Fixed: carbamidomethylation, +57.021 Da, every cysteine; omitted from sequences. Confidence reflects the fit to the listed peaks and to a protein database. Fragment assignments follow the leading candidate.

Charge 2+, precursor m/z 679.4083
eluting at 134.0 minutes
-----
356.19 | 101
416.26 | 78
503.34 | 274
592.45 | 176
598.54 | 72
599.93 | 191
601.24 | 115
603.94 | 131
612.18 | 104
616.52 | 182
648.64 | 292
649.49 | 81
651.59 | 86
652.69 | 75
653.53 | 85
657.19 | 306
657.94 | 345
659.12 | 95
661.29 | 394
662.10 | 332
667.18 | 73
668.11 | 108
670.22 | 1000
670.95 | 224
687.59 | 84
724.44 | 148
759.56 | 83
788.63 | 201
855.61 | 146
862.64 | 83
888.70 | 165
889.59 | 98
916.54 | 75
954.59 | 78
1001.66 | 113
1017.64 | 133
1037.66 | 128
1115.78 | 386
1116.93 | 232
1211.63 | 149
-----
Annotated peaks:
ion	m/z
y4	416.26
y5 +S	503.34
y6 +L	616.52
y7 +A	687.59
y8 +T	788.63
y9 +Q	916.54
y10 +T	1017.64
b8	855.61
b12	1211.63
y6-H2O	598.54
b6-H2O	653.53
b7-H2O	724.44
b10-H2O	1037.66
precursor-H2O^2	670.22
Likeliest peptide: [Carbamyl]-LLATQTALSLGVK - highly likely
Calculated mass: 1356.7977 Da
Error: +3.2 ppm
Share of listed intensity explained: 38%
Bonds covered: 8 of 12
Measured neutral mass: 1356.802 Da

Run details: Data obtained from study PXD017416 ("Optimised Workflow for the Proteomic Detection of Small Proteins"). Origin (species): Bacillus subtilis subsp. subtilis str. 168. The sample: strain: 168 trp+; material: cells; extract: Lys-C digest; method: LTQ Orbitrap Elite, CID. Acquired with CID fragmentation. Fragments were measured at unit resolution, so match them within 0.5 m/z.